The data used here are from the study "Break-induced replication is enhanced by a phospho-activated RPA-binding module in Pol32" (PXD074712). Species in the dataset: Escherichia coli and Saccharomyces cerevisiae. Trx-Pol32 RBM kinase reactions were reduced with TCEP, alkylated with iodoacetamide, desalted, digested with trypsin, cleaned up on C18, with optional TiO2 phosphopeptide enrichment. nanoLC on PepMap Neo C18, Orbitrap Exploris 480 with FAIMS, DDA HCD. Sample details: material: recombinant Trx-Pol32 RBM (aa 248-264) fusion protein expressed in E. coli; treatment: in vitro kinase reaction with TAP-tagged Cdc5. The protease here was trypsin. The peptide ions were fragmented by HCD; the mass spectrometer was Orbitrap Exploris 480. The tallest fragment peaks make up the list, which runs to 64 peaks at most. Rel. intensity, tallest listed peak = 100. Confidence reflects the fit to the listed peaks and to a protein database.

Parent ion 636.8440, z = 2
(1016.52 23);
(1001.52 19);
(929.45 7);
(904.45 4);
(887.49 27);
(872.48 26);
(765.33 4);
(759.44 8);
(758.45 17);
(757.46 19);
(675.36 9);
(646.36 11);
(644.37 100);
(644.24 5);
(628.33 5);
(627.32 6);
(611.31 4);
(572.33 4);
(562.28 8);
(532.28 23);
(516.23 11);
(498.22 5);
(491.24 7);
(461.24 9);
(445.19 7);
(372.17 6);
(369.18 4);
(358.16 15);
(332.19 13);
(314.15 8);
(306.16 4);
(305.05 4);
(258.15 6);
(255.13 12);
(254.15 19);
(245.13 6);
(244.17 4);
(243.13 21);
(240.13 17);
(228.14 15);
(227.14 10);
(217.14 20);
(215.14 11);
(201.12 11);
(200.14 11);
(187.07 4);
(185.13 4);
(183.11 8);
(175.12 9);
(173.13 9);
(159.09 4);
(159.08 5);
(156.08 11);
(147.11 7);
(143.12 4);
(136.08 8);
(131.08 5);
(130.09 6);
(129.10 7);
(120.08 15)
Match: ASLEDIPATISR
Estimated confidence: 0.99
Chemical formula: C54H93N15O20; Calculated monoisotopic mass: 1271.6721 Da; Cleavages seen: 6 of 11; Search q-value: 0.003; Taxon: Escherichia coli; Observed mass: 1271.673 Da; Order taken from the database: A1-S2, P7-S11
Interpreted peaks:
(1016.52 23) unknown;
(1001.52 19) y9;
(929.45 7) unknown;
(904.45 4) unknown;
(887.49 27) unknown;
(872.48 26) y8;
(765.33 4) unknown;
(759.44 8) unknown;
(758.45 17) unknown;
(757.46 19) y7;
(675.36 9) unknown;
(646.36 11) unknown;
(644.37 100) y6;
(644.24 5) unknown;
(628.33 5) prec-NH3^2;
(627.32 6) unknown;
(611.31 4) b6-H2O;
(572.33 4) unknown;
(562.28 8) unknown;
(532.28 23) unknown;
(516.23 11) b5;
(498.22 5) b5-H2O;
(491.24 7) unknown;
(461.24 9) unknown;
(445.19 7) int(SLED);
(372.17 6) unknown;
(369.18 4) unknown;
(358.16 15) int(LED);
(332.19 13) unknown;
(314.15 8) unknown;
(306.16 4) unknown;
(305.05 4) unknown;
(258.15 6) unknown;
(255.13 12) unknown;
(254.15 19) b3-H2O;
(245.13 6) unknown;
(244.17 4) a3;
(243.13 21) unknown;
(240.13 17) unknown;
(228.14 15) unknown;
(227.14 10) unknown;
(217.14 20) unknown;
(215.14 11) unknown;
(201.12 11) unknown;
(200.14 11) unknown;
(187.07 4) unknown;
(185.13 4) unknown;
(183.11 8) unknown;
(175.12 9) y1;
(173.13 9) unknown;
(159.09 4) unknown;
(159.08 5) b2;
(156.08 11) unknown;
(147.11 7) unknown;
(143.12 4) unknown;
(136.08 8) unknown;
(131.08 5) a2;
(130.09 6) unknown;
(129.10 7) unknown;
(120.08 15) unknown